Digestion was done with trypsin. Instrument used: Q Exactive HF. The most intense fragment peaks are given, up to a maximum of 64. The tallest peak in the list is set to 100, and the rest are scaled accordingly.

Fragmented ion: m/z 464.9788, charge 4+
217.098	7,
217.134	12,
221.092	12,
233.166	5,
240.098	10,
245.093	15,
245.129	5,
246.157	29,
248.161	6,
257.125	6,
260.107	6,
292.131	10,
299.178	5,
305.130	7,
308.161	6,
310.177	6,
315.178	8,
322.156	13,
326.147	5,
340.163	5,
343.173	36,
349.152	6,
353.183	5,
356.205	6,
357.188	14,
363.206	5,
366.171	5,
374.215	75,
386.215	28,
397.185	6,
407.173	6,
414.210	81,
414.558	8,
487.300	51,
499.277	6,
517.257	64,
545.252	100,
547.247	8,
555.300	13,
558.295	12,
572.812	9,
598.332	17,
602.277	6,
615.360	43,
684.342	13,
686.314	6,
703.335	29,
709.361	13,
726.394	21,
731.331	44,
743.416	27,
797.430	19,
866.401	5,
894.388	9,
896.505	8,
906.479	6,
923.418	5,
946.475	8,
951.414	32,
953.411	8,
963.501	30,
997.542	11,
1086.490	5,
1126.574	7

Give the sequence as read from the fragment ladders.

Neutral precursor mass: 1855.886 Da, from m/z 464.9788 at charge 4+.

y fragments, read from the C-terminus, starting with one water and one proton (19.018):
y2 246.157: +227.139 = a gap that may be A + R, or L/I + N, or Q + V (this step gives no order)
y3 374.215: +128.058 = Q
y4 487.300: +113.085 = L/I
y5 615.360: +128.060 = Q
y6 743.416: +128.056 = Q
y7 906.479: +163.063 = Y
y8 963.501: +57.022 = G
y9 1126.574: +163.073 = Y
Gap from the last y ion to MH+: 730.32 = a gap (residues unknown)

b series from the N-terminal end, starting value H+ (1.007):
b? 343.173: +342.166 = a gap that may be R + W (this step gives no order)
b? 414.210: +71.037 = A
b? 545.252: +131.042 = M
b? 731.331: +186.079 = W
b? 894.388: +163.057 = Y
b? 951.414: +57.026 = G

Partial sequence: <gap 342.166>AMWYGYQQLQ<gap 227.139>. Mass does not tell L from I, so L stands for either.

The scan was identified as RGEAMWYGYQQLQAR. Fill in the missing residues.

342.166: RGE, 342.165 by calculation
227.139: AR, 227.138 by calculation
Peptide mass: 1855.879 Da (calculated).

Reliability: confident, 99%
What each peak is:
int(YG): 221.092
y2: 246.157
int(QQ): 257.125
int(YQ): 292.131
a3: 315.178
b3-NH3: 326.147
b3: 343.173
int(GYQ): 349.152
y3-H2O: 356.205
y3-NH3: 357.188
b6++: 366.171
y3: 374.215
a4: 386.215
b4-NH3: 397.185
int(WYG): 407.173
b4: 414.210
y4: 487.300
a5: 517.257
b5: 545.252
y5-NH3: 598.332
y5: 615.360
a6: 703.335
y6-NH3: 726.394
b6: 731.331
y6: 743.416
a7: 866.401
b7: 894.388
y7: 906.479
a8: 923.418
y8-NH3: 946.475
b8: 951.414
y8: 963.501
y9: 1126.574